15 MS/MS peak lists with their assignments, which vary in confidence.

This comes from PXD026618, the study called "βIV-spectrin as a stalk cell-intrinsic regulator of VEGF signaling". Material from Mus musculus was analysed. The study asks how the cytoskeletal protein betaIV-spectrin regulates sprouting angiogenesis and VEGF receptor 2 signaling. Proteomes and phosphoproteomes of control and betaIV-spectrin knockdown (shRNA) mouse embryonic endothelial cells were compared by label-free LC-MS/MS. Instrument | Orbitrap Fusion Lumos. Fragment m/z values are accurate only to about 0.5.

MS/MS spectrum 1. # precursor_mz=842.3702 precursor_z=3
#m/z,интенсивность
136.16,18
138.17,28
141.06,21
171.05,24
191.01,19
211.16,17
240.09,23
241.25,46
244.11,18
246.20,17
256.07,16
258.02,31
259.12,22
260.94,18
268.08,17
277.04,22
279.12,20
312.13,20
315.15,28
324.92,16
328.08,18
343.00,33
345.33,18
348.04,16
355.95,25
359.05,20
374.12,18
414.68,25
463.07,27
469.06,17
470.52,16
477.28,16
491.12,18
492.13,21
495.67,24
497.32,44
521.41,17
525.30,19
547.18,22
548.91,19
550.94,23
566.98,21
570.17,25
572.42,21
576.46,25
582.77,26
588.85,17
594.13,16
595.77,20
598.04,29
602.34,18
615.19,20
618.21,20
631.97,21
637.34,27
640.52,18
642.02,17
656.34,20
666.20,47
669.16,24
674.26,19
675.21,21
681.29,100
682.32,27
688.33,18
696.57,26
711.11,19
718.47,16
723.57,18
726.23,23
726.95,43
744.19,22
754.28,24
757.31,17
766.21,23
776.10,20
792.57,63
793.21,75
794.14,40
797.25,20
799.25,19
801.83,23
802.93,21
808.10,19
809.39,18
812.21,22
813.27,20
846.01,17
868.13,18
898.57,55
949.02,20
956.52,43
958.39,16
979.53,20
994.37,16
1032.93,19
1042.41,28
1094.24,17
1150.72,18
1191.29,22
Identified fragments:
- 497.32: y4+
- 681.29: y6+
- 809.39: y7+
- 956.52: y8+
- 1150.72: y10+
- 726.23: y13++
- 898.57: y17++
- 949.02: y18++
- 355.95: b3+
- 688.33: b14++
- 171.05: b2-H3PO4+
- 258.02: b3-H3PO4+
- 799.25: b8-H2O+
- 241.25: a2+
- 328.08: a3+
- 682.32: y6+ M+1
Leading candidate: S(+79.97)TSSGETSSGLDADGHFKPSPQPR (confidence 35%); else ST(+79.97)SSGETSSGLDADGHFKPSPQPR (confidence 30%); else STS(+79.97)SGETSSGLDADGHFKPSPQPR (confidence 15%); else STSS(+79.97)GETSSGLDADGHFKPSPQPR (confidence 10%)
Protein's organism: Mus musculus
Observed mass: 2524.089 Da

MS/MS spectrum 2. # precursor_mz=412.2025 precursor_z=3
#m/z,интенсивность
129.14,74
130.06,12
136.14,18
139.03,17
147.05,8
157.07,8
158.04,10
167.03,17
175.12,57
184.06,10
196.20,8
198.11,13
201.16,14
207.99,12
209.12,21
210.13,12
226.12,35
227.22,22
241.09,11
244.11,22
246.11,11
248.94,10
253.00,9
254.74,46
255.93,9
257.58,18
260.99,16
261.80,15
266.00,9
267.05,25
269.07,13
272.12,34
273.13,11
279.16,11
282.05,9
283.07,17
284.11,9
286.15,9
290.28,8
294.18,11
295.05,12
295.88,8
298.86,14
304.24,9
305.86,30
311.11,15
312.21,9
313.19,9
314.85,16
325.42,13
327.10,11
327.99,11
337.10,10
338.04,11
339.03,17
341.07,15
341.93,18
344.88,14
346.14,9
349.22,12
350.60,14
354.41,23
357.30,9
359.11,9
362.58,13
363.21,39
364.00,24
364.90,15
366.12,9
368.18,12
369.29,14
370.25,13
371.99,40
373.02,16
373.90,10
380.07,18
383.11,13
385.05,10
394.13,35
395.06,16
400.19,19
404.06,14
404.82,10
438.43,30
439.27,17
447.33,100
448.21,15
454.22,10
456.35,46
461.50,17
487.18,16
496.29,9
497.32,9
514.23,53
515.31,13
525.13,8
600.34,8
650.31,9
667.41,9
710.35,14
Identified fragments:
- 175.12: y1+
- 272.12: y2+
- 359.11: y3+
- 600.34: y6+
- 226.12: b2+
- 456.35: y10-H3PO4++
Leading candidate: KPKGS(+79.97)GSPGSPR (confidence 70%); else KPKGSGS(+79.97)PGSPR (confidence 25%)
Protein's organism: Mus musculus
Observed mass: 1233.586 Da

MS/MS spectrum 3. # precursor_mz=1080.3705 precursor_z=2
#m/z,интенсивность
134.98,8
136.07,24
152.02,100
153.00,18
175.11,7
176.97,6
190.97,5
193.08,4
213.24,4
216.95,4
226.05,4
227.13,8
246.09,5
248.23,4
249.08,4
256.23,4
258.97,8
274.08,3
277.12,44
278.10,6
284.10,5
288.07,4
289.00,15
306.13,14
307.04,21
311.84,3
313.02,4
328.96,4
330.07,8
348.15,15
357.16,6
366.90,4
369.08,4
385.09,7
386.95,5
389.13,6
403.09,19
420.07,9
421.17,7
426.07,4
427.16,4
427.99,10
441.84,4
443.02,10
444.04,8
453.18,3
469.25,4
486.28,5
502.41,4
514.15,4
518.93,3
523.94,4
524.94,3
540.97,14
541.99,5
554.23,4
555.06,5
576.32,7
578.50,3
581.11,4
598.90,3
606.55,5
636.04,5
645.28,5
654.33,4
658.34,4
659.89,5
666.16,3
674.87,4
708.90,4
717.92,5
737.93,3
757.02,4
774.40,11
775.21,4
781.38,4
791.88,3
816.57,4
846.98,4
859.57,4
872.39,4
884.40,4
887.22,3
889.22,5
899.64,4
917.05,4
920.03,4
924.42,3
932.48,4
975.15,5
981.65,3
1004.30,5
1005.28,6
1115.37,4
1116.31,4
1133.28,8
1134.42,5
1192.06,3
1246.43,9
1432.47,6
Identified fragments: none made
Leading candidate: no peptide assigned
Observed mass: 2158.726 Da

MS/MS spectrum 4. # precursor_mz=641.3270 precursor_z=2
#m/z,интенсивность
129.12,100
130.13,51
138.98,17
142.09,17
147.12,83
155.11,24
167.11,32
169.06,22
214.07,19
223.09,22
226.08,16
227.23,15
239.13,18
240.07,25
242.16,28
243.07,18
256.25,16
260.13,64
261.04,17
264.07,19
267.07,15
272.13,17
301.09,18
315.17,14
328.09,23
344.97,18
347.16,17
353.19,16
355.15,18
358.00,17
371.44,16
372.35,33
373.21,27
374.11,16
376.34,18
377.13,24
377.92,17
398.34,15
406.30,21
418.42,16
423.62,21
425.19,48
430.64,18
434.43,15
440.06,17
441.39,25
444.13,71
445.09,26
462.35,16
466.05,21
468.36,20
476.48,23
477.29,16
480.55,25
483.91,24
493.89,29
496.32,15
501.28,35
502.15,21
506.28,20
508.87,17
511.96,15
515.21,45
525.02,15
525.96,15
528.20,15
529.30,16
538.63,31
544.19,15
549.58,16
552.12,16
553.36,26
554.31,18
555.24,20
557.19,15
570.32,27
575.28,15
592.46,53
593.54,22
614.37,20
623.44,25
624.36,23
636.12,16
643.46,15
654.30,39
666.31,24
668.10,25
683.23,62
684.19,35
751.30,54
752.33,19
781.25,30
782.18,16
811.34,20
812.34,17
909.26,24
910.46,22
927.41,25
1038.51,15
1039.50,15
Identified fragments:
- 147.12: y1+
- 260.13: y2+
- 373.21: y3+
- 501.28: y4+
- 614.37: y5+
- 372.35: y6++
- 668.10: b5+
- 781.25: b6+
- 909.26: b7+
- 129.12: y1-H2O+
- 242.16: y2-H2O+
- 927.41: y8-H3PO4+
- 239.13: b2-H2O+
- 240.07: b2-NH3+
- 355.15: b3-NH3+
- 683.23: b6-H3PO4+
- 811.34: b7-H3PO4+
- 592.46: prec-H3PO4++
- 684.19: b6-H3PO4+ M+1
- 782.18: b6+ M+1
Leading candidate: KQDS(+79.97)EIQILK (confidence 99%)
Modified residues: phosphorylation on S4
Formula: C52H93N14O21P
Share of listed intensity explained: 30%
Protein's organism: Mus musculus
Observed mass: 1280.639 Da

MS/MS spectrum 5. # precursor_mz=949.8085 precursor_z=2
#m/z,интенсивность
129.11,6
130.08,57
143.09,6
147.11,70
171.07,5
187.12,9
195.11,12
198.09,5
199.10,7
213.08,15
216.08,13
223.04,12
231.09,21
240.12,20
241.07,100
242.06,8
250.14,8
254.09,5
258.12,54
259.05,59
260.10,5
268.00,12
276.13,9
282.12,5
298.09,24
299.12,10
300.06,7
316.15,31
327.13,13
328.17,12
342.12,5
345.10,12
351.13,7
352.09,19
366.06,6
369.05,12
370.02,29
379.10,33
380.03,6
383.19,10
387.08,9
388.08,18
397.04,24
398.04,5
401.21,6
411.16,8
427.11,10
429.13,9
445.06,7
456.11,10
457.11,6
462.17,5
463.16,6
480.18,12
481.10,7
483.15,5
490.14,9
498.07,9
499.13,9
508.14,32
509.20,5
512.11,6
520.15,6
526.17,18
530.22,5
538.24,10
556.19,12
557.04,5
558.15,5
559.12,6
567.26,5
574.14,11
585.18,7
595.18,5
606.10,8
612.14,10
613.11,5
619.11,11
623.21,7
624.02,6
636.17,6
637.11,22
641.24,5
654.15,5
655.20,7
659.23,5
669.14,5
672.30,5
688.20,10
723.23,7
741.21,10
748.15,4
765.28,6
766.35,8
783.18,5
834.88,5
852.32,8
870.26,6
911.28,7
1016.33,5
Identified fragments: none made
Leading candidate: none found
Observed mass: 1897.602 Da

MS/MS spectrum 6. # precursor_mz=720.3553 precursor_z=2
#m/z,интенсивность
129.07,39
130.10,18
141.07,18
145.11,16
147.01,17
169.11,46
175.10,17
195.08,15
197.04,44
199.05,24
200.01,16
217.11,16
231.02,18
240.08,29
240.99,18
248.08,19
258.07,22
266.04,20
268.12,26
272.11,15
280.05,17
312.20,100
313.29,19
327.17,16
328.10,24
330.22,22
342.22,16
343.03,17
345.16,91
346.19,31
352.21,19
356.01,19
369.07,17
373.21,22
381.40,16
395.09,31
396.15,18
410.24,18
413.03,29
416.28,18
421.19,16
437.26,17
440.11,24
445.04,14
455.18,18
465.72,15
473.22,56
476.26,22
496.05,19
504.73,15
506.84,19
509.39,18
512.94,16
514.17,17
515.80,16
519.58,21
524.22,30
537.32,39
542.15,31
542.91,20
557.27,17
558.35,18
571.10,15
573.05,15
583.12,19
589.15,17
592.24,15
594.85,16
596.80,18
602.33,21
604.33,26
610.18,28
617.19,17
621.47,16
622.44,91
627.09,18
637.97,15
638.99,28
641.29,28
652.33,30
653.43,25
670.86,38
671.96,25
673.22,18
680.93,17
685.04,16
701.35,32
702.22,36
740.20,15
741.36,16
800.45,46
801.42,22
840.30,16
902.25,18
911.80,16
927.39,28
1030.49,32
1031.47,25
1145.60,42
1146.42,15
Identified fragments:
- 147.01: y1+
- 248.08: y2+
- 345.16: y3+
- 473.22: y4+
- 602.33: y5+
- 701.35: y6+
- 800.45: y7+
- 1030.49: y9+
- 515.80: y9++
- 1145.60: y10+
- 129.07: y1-H2O+
- 327.17: y3-H2O+
- 328.10: y3-NH3+
- 197.04: b2-H3PO4+
- 312.20: b3-H3PO4+
- 542.15: b5-H3PO4+
- 641.29: b6-H3PO4+
- 801.42: y7+ M+1
- 1031.47: y9+ M+1
- 1146.42: y10+ M+1
Leading candidate: T(+79.97)LDTEVVEKPTK (confidence 99%)
Modified residues: phosphorylation on T1
Formula: C59H103N14O25P
Share of listed intensity explained: 30%
Protein's organism: Mus musculus
Observed mass: 1438.696 Da

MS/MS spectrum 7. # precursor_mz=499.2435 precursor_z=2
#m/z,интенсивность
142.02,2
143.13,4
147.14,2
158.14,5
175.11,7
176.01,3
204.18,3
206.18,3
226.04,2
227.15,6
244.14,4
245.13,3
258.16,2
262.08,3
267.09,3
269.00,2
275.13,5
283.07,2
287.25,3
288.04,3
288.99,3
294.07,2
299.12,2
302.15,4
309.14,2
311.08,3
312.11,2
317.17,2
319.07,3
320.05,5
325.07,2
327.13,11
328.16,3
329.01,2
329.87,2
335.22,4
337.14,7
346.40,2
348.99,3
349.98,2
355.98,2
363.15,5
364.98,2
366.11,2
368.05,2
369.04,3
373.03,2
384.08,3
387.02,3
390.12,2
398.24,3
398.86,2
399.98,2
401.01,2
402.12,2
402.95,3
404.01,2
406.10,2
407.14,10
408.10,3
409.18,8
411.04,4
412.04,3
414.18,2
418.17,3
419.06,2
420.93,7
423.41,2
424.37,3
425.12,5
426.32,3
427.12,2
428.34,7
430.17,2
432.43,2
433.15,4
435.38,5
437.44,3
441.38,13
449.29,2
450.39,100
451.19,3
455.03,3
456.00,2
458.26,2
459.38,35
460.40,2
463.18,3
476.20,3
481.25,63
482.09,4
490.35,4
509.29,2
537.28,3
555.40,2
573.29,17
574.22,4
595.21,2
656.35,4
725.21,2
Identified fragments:
- 175.11: y1+
- 262.08: y2+
- 476.20: y4+
- 573.29: y5+
- 425.12: b3+
- 656.35: y6-H3PO4+
- 227.15: b2-NH3+
- 327.13: b3-H3PO4+
- 407.14: b3-H2O+
- 537.28: b5-H3PO4+
- 450.39: prec-H3PO4++
- 574.22: y5+ M+1
Leading candidate: SRT(+79.97)PLTSR (confidence 98%)
Modified residues: phosphorylation on T3
Formula: C37H69N14O16P
Share of listed intensity explained: 33%
Protein's organism: Mus musculus
Observed mass: 996.472 Da

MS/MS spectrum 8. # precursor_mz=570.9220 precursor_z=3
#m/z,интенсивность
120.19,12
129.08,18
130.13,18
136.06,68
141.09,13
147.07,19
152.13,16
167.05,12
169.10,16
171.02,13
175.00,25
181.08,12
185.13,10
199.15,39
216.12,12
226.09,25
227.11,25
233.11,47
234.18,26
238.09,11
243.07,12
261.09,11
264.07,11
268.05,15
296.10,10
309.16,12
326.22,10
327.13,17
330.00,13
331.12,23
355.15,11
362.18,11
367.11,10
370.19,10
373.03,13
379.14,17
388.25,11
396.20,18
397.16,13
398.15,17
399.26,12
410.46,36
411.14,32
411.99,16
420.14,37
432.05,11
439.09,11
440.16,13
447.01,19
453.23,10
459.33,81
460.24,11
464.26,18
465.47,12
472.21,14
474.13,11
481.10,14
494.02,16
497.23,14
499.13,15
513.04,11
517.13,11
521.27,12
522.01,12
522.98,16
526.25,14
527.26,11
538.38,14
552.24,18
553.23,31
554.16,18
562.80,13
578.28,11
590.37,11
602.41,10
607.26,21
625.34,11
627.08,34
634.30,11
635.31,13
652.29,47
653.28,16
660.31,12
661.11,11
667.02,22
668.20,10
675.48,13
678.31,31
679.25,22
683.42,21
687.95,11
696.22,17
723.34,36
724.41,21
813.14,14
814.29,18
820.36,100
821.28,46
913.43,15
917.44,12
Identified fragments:
- 464.26: y4+
- 652.29: y6+
- 723.34: y7+
- 820.36: y8+
- 410.46: y8++
- 917.44: y9+
- 459.33: y9++
- 216.12: b2+
- 379.14: b3-H2O+
- 396.20: b4-H3PO4+
- 497.23: b5-H3PO4+
- 634.30: y6-H2O+ or b6-H2O+
- 653.28: y6+ M+1
- 724.41: y7+ M+1
- 821.28: y8+ M+1
Leading candidate: NTT(+79.97)PTGAAPPAGMTSTR (confidence 65%); else NT(+79.97)TPTGAAPPAGMTSTR (confidence 20%); else NTTPT(+79.97)GAAPPAGMTSTR (confidence 10%)
Protein's organism: Mus musculus
Observed mass: 1709.744 Da

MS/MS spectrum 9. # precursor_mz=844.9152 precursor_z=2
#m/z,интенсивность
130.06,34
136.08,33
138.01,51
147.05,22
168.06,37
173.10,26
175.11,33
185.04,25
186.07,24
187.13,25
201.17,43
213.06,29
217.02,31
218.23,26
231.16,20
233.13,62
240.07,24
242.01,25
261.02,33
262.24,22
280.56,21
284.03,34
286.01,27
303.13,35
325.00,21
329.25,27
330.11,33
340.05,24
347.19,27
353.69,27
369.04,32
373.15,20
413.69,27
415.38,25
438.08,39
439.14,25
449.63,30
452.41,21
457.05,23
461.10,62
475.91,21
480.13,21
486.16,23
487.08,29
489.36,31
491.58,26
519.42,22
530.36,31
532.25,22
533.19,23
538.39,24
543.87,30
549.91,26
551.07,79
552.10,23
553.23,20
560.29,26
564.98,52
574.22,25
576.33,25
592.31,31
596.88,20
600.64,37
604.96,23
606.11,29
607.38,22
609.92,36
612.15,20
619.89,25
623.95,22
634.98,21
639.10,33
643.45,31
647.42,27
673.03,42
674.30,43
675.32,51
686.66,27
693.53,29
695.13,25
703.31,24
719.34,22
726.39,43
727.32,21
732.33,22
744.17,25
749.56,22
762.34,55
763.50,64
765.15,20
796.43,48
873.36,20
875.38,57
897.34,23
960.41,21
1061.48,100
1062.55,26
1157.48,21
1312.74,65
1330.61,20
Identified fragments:
- 175.11: y1+
- 303.13: y2+
- 461.10: y4+
- 574.22: y5+
- 675.32: y6+
- 762.34: y7+
- 875.38: y8+
- 1061.48: y10+
- 261.02: b2+
- 1330.61: y13-H3PO4+
- 330.11: b3-H3PO4+
- 530.36: b5-H3PO4+
- 233.13: a2+
- 487.08: a4+
- 796.43: prec-H3PO4++
- 1062.55: y10+ M+1
Leading candidate: LFS(+79.97)SLGELSTISAQR (confidence 70%); else LFSS(+79.97)LGELSTISAQR (confidence 30%)
Protein's organism: Mus musculus
Observed mass: 1687.816 Da

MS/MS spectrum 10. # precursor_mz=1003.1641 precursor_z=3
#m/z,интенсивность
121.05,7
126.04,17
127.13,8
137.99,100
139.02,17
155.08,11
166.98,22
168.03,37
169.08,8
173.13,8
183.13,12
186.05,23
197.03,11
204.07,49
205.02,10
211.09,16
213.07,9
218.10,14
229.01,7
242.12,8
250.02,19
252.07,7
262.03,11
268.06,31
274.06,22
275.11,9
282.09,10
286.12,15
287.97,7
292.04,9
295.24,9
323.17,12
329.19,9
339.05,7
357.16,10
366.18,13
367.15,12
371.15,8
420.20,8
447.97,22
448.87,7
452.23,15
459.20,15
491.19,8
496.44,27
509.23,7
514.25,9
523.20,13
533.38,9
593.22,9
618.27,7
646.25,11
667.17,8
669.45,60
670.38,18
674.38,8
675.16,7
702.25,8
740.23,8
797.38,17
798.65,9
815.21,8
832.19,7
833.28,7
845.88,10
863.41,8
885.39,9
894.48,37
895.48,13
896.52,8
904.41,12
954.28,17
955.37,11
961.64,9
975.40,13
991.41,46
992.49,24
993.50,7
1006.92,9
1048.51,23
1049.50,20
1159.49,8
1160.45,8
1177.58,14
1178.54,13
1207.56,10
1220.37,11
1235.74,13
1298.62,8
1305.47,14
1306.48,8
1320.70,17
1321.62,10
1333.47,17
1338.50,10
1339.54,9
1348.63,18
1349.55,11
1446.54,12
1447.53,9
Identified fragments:
- 218.10: y2+
- 459.20: y4+
- 669.45: y6+
- 371.15: y7++
- 797.38: y8+
- 894.48: y9+
- 991.41: y10+
- 496.44: y10++
- 1048.51: y11+
- 1177.58: y12+
- 287.97: b3+
- 1220.37: b11+
- 1333.47: b12+
- 667.17: b12++
- 1446.54: b13+
- 1159.49: y12-H2O+
- 954.28: b9-H3PO4+
- 618.27: b12-H3PO4++
- 1348.63: b13-H3PO4+
- 1305.47: a12+
- 885.39: b8+ or y18-H2O++
- 670.38: y6+ M+1
- 895.48: y9+ M+1
- 955.37: b9-H3PO4+ M+1
- 992.49: y10+ M+1
- 1349.55: b13-H3PO4+ M+1
- 1447.53: b13+ M+1
Leading candidate: DDGESQPRS(+79.97)PALLPSTVEGPPGAPLLQAK (confidence 90%); else DDGES(+79.97)QPRSPALLPSTVEGPPGAPLLQAK (confidence 10%)
Modified residues: phosphorylation on S9
Formula: C127H208N35O47P
Share of listed intensity explained: 33%
Protein's organism: Mus musculus
Observed mass: 3006.470 Da

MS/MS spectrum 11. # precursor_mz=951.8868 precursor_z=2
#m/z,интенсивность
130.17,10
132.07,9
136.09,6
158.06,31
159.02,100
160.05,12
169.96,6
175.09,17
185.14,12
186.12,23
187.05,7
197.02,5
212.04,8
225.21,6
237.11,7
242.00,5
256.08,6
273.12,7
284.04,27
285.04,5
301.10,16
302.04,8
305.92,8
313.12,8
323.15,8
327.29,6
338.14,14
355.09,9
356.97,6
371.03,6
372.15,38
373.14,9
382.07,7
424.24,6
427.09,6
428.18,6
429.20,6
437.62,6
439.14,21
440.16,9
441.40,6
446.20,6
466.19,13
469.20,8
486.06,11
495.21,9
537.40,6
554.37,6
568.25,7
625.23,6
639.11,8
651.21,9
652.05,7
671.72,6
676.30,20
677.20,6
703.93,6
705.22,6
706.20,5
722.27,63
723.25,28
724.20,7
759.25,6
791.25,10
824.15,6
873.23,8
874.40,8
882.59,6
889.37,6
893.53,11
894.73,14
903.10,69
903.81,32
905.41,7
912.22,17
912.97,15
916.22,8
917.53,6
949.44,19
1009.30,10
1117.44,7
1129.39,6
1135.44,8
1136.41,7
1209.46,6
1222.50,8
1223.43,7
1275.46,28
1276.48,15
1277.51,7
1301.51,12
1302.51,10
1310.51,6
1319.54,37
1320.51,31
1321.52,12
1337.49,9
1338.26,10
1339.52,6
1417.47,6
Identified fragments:
- 175.09: y1+
- 338.14: y2+
- 439.14: y3+
- 568.25: y4+
- 625.23: y5+
- 722.27: y6+
- 889.37: y7+
- 1320.51: y12+
- 1417.47: y13+
- 186.12: b2+
- 372.15: b3+
- 486.06: b4+
- 705.22: y6-NH3+
- 791.25: y7-H3PO4+
- 949.44: y9-H3PO4+
- 1135.44: y11-H3PO4+
- 1222.50: y12-H3PO4+
- 1319.54: y13-H3PO4+
- 355.09: b3-NH3+
- 469.20: b4-NH3+
- 158.06: a2+
- 903.10: prec-H3PO4++
- 136.09: Y immonium
- 159.02: W immonium
- 373.14: b3+ M+1
- 723.25: y6+ M+1
- 1136.41: y11-H3PO4+ M+1
- 1223.43: y12-H3PO4+ M+1
- 1321.52: y12+ M+1
Leading candidate: NAWNPSGEGTS(+79.97)PGETYR (confidence 98%)
Modified residues: phosphorylation on S11
Formula: C77H112N23O32P
Share of listed intensity explained: 49%
Protein's organism: Mus musculus
Observed mass: 1901.759 Da

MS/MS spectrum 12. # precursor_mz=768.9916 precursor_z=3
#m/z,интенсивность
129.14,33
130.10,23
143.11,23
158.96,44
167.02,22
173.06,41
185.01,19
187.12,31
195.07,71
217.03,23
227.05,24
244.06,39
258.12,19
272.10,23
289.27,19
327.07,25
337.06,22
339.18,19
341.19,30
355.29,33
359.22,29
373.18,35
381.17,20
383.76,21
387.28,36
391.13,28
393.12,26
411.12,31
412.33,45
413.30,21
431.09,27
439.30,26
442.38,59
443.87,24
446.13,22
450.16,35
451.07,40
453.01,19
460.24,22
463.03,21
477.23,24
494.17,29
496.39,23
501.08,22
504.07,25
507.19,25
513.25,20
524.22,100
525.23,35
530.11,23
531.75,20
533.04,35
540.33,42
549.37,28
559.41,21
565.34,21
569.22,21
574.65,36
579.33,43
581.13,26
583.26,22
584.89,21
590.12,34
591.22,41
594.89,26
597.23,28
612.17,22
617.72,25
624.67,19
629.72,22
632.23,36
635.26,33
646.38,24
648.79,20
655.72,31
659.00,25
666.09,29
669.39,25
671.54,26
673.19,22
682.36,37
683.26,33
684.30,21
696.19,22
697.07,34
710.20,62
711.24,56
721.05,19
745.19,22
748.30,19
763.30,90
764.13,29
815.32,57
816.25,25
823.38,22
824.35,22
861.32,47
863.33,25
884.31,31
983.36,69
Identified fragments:
- 373.18: y3+
- 187.12: y3++
- 540.33: y4+
- 861.32: y7+
- 195.07: b2+
- 411.12: b4+
- 524.22: b5+
- 823.38: b7+
- 412.33: b7++
- 513.25: b9++
- 815.32: b15++
- 258.12: y2-H2O+
- 579.33: y5-H3PO4+
- 393.12: b4-H2O+
- 158.96: W immonium
- 525.23: b5+ M+1
Leading candidate: HGTDLWIDSM(+15.99)NSAPSHS(+79.97)PEK (confidence 80%); else HGTDLWIDSM(+15.99)NSAPS(+79.97)HSPEK (confidence 15%)
Protein's organism: Mus musculus
Observed mass: 2303.953 Da

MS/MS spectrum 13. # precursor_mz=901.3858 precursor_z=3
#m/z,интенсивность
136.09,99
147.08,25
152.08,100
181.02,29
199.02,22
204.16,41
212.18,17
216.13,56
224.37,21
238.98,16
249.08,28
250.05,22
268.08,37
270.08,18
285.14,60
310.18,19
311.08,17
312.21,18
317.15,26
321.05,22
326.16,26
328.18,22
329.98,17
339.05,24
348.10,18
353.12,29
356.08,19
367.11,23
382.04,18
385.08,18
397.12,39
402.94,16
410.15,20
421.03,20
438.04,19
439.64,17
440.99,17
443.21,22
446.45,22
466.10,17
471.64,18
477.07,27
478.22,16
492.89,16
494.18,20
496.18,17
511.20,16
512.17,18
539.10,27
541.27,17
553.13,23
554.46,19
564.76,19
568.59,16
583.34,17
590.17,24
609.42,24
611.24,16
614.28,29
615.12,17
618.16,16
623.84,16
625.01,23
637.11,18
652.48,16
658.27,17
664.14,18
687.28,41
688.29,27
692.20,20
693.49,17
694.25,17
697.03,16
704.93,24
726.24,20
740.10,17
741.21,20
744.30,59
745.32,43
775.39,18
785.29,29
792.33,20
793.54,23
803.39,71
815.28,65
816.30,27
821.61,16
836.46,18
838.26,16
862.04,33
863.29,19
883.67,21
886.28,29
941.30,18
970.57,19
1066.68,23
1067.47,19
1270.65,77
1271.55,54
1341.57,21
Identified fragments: none made
Leading candidate: unidentified
Observed mass: 2701.136 Da

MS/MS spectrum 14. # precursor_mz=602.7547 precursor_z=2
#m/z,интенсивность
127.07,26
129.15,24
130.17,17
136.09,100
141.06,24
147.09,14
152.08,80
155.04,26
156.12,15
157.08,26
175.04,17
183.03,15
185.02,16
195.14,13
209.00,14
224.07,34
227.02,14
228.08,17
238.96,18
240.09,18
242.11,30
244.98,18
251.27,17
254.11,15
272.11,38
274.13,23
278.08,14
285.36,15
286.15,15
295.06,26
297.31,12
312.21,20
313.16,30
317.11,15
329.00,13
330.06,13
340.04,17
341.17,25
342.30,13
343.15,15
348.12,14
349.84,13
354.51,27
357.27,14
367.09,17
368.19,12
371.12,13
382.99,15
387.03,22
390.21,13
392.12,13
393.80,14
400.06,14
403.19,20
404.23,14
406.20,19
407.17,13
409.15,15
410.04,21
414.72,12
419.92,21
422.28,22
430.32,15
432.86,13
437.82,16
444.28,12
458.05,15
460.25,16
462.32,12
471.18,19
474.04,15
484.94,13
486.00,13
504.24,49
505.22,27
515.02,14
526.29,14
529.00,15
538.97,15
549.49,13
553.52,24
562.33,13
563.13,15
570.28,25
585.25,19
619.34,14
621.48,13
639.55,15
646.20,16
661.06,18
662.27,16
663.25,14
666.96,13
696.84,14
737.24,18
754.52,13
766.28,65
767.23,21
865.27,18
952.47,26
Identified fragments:
- 175.04: y1+
- 272.11: y2+
- 155.04: b2+
- 242.11: b3+
- 157.08: y1-H2O+
- 254.11: y2-H2O+
- 504.24: y4-H3PO4+
- 619.34: y5-H3PO4+
- 952.47: y8-H3PO4+
- 224.07: b3-H2O+
- 127.07: a2+
- 313.16: a4+
- 341.17: b4+ or y3-H3PO4+
- 766.28: b7+ or y6-H3PO4+
- 136.09: Y immonium
Leading candidate: GPSVFDYS(+79.97)PR (confidence 99%)
Modified residues: phosphorylation on S8
Formula: C51H74N13O19P
Share of listed intensity explained: 27%
Protein's organism: Mus musculus
Observed mass: 1203.495 Da

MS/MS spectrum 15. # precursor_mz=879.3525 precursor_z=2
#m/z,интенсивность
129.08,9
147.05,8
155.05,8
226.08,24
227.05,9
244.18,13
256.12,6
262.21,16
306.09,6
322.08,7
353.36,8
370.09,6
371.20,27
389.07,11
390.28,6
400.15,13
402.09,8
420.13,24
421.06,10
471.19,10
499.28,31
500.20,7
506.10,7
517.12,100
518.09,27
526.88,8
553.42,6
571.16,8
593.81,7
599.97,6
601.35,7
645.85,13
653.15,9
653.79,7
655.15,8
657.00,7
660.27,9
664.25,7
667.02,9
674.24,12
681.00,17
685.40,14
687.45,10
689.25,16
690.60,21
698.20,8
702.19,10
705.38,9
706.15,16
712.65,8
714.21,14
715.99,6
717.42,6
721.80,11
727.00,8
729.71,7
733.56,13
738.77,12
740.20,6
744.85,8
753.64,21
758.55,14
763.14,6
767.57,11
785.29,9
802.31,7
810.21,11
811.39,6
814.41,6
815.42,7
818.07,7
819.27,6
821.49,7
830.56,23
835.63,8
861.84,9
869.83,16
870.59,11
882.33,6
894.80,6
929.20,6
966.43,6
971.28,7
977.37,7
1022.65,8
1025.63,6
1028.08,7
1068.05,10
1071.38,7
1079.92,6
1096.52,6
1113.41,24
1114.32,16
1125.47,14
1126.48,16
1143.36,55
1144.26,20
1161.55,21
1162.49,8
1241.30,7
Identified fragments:
- 147.05: y1+
- 262.21: y2+
- 420.13: y4+
- 517.12: y5+
- 689.25: y7+
- 674.24: y13++
- 698.20: b6+
- 1126.48: b10+
- 1241.30: b11+
- 402.09: y4-H2O+
- 499.28: y5-H2O+
- 226.08: b2-H3PO4+
- 306.09: b2-H2O+
- 400.15: b4-H3PO4+
- 471.19: b5-H3PO4+
- 714.21: b7-H3PO4+
- 971.28: b9-H3PO4+
- 1143.36: b11-H3PO4+
- 129.08: a1+ or y1-H2O+
- 830.56: prec-H3PO4++
- 518.09: y5+ M+1
- 1144.26: b11-H3PO4+ M+1
Leading candidate: RS(+79.97)SSAENQEGDPGTDK (confidence 75%); else RSS(+79.97)SAENQEGDPGTDK (confidence 15%); else RSSS(+79.97)AENQEGDPGTDK (confidence 5%)
Protein's organism: Mus musculus
Observed mass: 1756.690 Da